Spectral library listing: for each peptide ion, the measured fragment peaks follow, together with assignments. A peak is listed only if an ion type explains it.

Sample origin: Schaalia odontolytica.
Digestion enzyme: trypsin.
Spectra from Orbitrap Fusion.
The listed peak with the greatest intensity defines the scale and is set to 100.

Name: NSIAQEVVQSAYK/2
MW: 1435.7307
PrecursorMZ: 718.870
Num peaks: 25
129.102 4 y1-18
136.076 6 immonium Y
174.087 6 a2
202.082 14 b2
297.155 14 b3-18
310.175 5 y2
315.166 23 b3
381.216 4 y3
386.203 6 b4
428.211 4 int(AQEV)
468.245 13 y4
579.280 4 y5-17
596.306 17 y5
643.304 4 b6
695.372 28 y6
742.375 4 b7
794.439 25 y7
905.471 5 y8-18
923.483 42 y8
1033.524 10 y9-18
1034.515 19 y9-17
1051.540 42 y9
1105.548 8 y10-17
1122.578 100 y10
1235.666 9 y11
Chance of being right: 99%

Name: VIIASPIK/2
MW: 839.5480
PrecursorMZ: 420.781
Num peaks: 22
129.102 5 y1-18
130.086 1 y1-17
147.113 6 y1
183.149 5 int(PI-28)
185.092 1 int(SP)
185.128 2 int(IA)
185.165 45 a2
211.144 4 int(PI)
213.160 12 b2
260.197 3 y2
272.159 1 int(IAS)
280.166 1 int(SPI-18)
298.176 3 int(SPI)
357.249 34 y3
369.212 4 int(IASP)
426.270 4 y4-18
444.281 22 y4
497.307 5 y5-18
515.318 27 y5
610.393 6 y6-18
628.402 100 y6
741.486 18 y7
Chance of being right: 99%

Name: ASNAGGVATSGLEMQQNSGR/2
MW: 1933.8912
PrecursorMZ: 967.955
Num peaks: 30
232.140 3 y2
273.120 6 b3
319.172 2 y3
344.155 3 b4
433.214 6 y4
441.174 4 b6-17
458.201 3 b6
529.273 4 a7
539.255 4 b7-18
540.241 16 b7-17
557.263 7 b7
561.276 9 y5
611.281 7 b8-17
628.304 3 b8
672.299 2 y6-17
689.330 13 y6
711.338 3 b9-18
820.373 27 y7
932.426 3 y19^2
949.414 15 y8
1062.502 7 y9
1119.520 35 y10
1206.548 57 y11
1307.602 60 y12
1360.615 6 y13-18
1378.636 100 y13
1477.710 8 y14
1534.725 4 y15
1535.739 5 y15 M+1
1591.767 6 y16
Chance of being right: 99%

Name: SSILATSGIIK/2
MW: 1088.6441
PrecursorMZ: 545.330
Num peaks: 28
129.102 1 y1-18
147.076 3 a2
147.113 2 y1
157.060 1 b2-18
173.128 2 int(SI-28)
175.071 5 b2
199.180 6 int(IL-28)
201.123 2 int(SI)
227.175 3 int(IL)
258.145 1 int(SGI)
260.160 1 a3
260.196 6 y2
270.144 29 b3-18
288.155 13 b3
317.146 1 int(ATSG)
383.228 1 b4-18
401.239 4 b4
430.301 4 y4
444.281 2 a5
454.265 2 b5-18
472.276 2 b5
517.334 8 y5
618.381 35 y6
671.408 7 y7-18
689.418 96 y7
784.491 9 y8-18
802.502 100 y8
915.586 15 y9
Chance of being right: 99%

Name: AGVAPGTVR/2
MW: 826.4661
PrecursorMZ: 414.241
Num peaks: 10
129.065 1 b2
175.118 4 y1
228.134 17 b3
271.176 1 a4
299.169 2 b4
432.256 8 y4
512.277 2 y5-17
529.309 100 y5
600.344 31 y6
699.417 4 y7
Chance of being right: 99%